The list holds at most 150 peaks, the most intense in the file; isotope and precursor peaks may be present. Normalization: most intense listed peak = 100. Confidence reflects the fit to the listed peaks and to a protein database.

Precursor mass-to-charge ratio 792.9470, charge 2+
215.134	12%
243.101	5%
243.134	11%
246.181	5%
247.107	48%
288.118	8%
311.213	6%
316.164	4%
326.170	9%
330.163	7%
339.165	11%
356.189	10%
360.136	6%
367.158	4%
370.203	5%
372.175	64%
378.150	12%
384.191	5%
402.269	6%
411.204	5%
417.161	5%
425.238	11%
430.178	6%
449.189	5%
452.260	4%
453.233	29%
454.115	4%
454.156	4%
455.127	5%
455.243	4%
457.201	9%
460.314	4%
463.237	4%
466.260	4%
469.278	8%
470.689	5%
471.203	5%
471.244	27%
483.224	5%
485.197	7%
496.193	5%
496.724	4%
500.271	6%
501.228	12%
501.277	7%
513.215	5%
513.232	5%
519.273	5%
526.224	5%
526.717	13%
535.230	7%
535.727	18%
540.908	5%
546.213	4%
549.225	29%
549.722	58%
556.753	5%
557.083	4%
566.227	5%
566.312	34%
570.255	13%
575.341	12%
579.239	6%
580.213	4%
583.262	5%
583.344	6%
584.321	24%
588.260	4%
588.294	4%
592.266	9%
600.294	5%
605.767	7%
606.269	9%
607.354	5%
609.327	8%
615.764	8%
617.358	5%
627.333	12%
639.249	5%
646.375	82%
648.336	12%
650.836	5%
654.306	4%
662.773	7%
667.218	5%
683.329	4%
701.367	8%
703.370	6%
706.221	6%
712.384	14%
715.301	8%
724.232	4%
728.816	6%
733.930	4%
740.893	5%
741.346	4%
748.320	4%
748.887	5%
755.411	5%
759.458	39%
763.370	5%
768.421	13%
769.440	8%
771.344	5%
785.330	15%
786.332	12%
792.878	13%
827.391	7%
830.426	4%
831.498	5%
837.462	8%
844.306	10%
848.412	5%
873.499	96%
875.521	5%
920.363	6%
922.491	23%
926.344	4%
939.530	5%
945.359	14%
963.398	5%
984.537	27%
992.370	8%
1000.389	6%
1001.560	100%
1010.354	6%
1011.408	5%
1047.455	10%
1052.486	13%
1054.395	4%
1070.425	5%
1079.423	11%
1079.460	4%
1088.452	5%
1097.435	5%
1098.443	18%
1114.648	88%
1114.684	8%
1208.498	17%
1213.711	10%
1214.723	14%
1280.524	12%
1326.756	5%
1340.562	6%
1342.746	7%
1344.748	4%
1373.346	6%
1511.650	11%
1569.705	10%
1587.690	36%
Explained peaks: 246.181 y2 +VK; 460.314 y4 +LT; 575.341 y5 +D; 646.375 y6 +A; 759.458 y7 +I; 873.499 y8 +N; 1001.560 y9 +Q; 501.277 y9(2+); 1114.648 y10 +L; 1213.711 y11 +V; 607.354 y11(2+); 1342.746 y12 +E; 243.134 b2 +EL; 372.175 b3 +E; 471.244 b4 +V; 584.321 b5 +L; 712.384 b6 +Q; 984.537 y9-NH3; 453.233 b4-H2O; 566.312 b5-H2O; 922.491 b8-NH3; 215.134 a2; 330.163 int(DLT); 356.189 int(LQN); 469.278 int(LQNI); 1214.723 y11 isotope
Sequence: ELEVLQNIADLTVK
How sure: 99%
Modifications: none | Theoretical neutral mass: 1583.8770 Da | Precursor error: +1.5 ppm | Bonds covered: 10 of 13 | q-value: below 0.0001 | Residues whose order the peaks leave open: E1-L2, L11-T12, V13-K14

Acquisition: The digest was prepared with trypsin. Instrument of acquisition: timsTOF Pro.